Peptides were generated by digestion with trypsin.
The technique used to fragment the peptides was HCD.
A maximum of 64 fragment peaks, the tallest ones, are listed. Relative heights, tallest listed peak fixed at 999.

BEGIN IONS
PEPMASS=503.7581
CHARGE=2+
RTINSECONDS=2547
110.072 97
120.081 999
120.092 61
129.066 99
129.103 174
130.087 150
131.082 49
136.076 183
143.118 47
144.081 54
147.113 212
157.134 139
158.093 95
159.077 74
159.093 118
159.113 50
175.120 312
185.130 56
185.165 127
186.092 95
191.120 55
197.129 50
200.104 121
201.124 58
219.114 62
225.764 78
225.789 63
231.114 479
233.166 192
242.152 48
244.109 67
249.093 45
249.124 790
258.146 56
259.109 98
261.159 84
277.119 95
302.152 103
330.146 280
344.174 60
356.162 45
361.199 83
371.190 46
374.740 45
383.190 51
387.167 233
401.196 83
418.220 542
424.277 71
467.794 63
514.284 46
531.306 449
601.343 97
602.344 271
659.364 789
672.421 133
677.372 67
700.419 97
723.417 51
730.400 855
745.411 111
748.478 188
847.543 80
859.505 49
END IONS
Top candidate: EFAGALGWR (prob. 99%)
Modifications: none | Theoretical neutral mass: 1005.5032 Da | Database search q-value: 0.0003
Annotation: [(120.081, "immonium F"), (129.066, "internal AG"), (157.134, "internal AL-CO"), (158.093, "y(1)-NH3"), (159.093, "immonium W"), (175.120, "y(1)"), (185.130, "internal AL"), (191.120, "internal FA-CO"), (200.104, "internal AGA"), (219.114, "internal FA"), (242.152, "internal GAL"), (244.109, "internal GW"), (249.124, "a(2)"), (259.109, "b(2)-H2O"), (277.119, "b(2)"), (330.146, "b(3)-H2O"), (344.174, "y(2)-NH3"), (361.199, "y(2)"), (387.167, "b(4)-H2O"), (401.196, "y(3)-NH3"), (418.220, "y(3)"), (531.306, "y(4)"), (602.344, "y(5)"), (659.364, "y(6)"), (730.400, "y(7)")]